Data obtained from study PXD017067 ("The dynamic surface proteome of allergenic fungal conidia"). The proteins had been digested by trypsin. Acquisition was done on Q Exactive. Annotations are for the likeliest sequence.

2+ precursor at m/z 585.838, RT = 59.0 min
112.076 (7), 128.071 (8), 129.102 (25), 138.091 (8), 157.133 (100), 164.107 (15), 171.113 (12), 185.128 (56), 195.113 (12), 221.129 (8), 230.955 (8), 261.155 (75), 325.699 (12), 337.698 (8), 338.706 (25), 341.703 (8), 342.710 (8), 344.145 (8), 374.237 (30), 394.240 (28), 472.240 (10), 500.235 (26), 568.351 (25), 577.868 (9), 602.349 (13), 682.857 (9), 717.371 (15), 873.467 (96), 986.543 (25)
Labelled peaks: 261.155 (y2), 374.237 (y3), 602.349 (y5), 717.371 (y6), 873.467 (y8), 986.543 (y9), 185.128 (b2), 129.102 (y1-H2O), 157.133 (a2), 171.113 (internal IG), 344.145 (internal DDL)
Rank 1: ALIGVDDLLNK (confidence 0.99)
Formula: C52H91N13O17
Share of listed intensity explained: 66%
Bonds covered: 6 of 10
From protein: Class I hydrophobin B (rodB, E9QT94)
Position in protein: 95-105
Precursor neutral mass: 1169.661 Da